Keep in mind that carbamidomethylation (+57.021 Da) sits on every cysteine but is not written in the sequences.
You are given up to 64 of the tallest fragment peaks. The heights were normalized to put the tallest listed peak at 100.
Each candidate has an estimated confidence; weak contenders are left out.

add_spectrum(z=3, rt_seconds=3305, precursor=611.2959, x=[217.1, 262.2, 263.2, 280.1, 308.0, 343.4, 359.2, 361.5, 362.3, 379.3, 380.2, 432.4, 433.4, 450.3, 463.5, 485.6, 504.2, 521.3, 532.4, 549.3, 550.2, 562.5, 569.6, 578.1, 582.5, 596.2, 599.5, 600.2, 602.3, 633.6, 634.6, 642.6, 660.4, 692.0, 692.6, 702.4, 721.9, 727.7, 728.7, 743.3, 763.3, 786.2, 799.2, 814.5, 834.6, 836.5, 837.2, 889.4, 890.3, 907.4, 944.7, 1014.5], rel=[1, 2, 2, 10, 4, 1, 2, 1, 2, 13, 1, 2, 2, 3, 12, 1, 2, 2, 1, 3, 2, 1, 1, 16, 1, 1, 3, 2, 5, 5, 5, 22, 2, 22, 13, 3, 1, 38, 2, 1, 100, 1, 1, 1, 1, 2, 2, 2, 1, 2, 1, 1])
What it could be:
  CFAAVEGGDYKGYAPVK: near certain, 99%
Chemical formula: C83H122N20O25S
Share of listed intensity explained: 80%
Cleavages seen: 8 of 16
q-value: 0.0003
Precursor neutral mass: 1830.866 Da
Order not fixed by the main ion series: G7-D9, Y10-K11, G12-K17
Ion assignments: 280.1 a2, 308.0 b2, 379.3 b3, 380.2 b3 isotope, 450.3 b4, 463.5 y8^2+, 549.3 b5, 578.1 y11^2+, 600.2 b11^2+, 633.6 y12-H2O^2+, 634.6 y6, 642.6 y12^2+, 692.0 y13^2+, 727.7 y14^2+, 763.3 y15^2+, 836.5 y16^2+, 889.4 b9-H2O, 890.3 b9-H2O isotope

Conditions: Proteins were subjected to digestion with trypsin. How were the spectra acquired? On LTQ Orbitrap, using CID. The fragment scans are low resolution (about ±0.5 m/z).